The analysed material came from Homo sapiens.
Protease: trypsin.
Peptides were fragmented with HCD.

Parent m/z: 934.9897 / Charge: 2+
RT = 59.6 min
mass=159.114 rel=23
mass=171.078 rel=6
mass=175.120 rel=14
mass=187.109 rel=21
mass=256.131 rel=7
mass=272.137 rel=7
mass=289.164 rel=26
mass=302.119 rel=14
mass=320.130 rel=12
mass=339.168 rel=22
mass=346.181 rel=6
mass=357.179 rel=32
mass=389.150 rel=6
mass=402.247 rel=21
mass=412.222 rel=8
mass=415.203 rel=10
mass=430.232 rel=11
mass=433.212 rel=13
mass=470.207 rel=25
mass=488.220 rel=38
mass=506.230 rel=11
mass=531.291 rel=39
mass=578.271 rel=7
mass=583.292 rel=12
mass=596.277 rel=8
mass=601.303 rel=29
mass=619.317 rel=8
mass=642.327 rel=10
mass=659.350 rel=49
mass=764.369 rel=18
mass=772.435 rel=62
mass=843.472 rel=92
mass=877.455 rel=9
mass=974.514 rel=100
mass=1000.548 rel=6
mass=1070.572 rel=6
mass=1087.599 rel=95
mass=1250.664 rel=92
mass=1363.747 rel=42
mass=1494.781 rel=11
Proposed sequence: SVSTMLYLMALQELNR
P(correct): 0.99
Also possible: none in contention
Modifications: none; Theoretical neutral mass: 1867.9536 Da; Precursor error: +6.0 ppm; Matched intensity: 88%; Bonds covered: 13 of 15; Protein: Structural maintenance of chromosomes protein 5 (SMC5, Q8IY18); Taxon: Homo sapiens; Residues the ladder does not order: S1-V2, S3-T4
Peaks accounted for:
mz,ion
159.114,a2+
175.120,y1+
187.109,b2+
256.131,b3-H2O+
272.137,y2-NH3+
289.164,y2+
302.119,internal STM-H2O
320.130,internal STM
346.181,internal TML
357.179,b4-H2O+
402.247,y3+
433.212,internal STML
488.220,b5-H2O+
506.230,b5+
531.291,y4+
601.303,b6-H2O+
619.317,b6+
642.327,y5-NH3+
659.350,y5+
764.369,b7-H2O+
772.435,y6+
843.472,y7+
877.455,b8-H2O+
974.514,y8+
1070.572,y9-NH3+
1087.599,y9+
1250.664,y10+
1363.747,y11+
1494.781,y12+